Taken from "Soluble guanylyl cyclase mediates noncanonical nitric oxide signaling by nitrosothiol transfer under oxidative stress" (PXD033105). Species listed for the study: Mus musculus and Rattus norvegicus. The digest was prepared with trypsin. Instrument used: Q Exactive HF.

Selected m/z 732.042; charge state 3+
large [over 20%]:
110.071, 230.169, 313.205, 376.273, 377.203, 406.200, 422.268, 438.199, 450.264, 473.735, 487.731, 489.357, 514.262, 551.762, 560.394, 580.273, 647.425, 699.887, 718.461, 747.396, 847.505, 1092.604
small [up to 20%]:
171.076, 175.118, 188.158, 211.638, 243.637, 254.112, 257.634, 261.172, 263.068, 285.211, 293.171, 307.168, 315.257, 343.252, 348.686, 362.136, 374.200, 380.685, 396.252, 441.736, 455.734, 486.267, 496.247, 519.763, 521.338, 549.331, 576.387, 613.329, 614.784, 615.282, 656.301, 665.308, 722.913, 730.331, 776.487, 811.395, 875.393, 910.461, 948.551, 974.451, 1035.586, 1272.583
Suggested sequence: (tmt)-M(ox)HVM(ox)DVQGSTEASAIK(tmt)
Est. probability: 0.99
Runners-up: none
PTMs: a TMT 6/10/11-plex tag on the N-terminus, oxidation on M1, oxidation on M4 and a TMT 6/10/11-plex tag on K16
Monoisotopic mass: 2193.1175 Da
Explained intensity: 69%
Backbone bonds with an ion: 15 of 15
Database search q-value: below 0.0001
Species: Rattus norvegicus
Precursor neutral mass: 2193.104 Da
Explained peaks: y1 at 376.273, y2 at 489.357, y3 at 560.394, y4 at 647.425, y5 at 718.461, y6 at 847.505, y7 at 948.551, y8 at 1035.586, y9 at 1092.604, b1 at 377.203, b2 at 514.262, b2++ at 257.634, b3 at 613.329, b3++ at 307.168, b4++ at 380.685, b5 at 875.393, b5++ at 438.199, b6 at 974.451, b6++ at 487.731, b7++ at 551.762, b8++ at 580.273, b2-CH4SO at 450.264, b2-H2O at 496.247, b3-CH4SO at 549.331, b5-CH4SO at 811.395, b6-CH4SO at 910.461, b9-H2O++ at 614.784, b10-H2O++ at 665.308, a2 at 486.267, internal M(ox)D at 263.068, internal VM(ox)D at 362.136, H immonium at 110.071, whole tag at 230.169, b9-H2O++ isotope at 615.282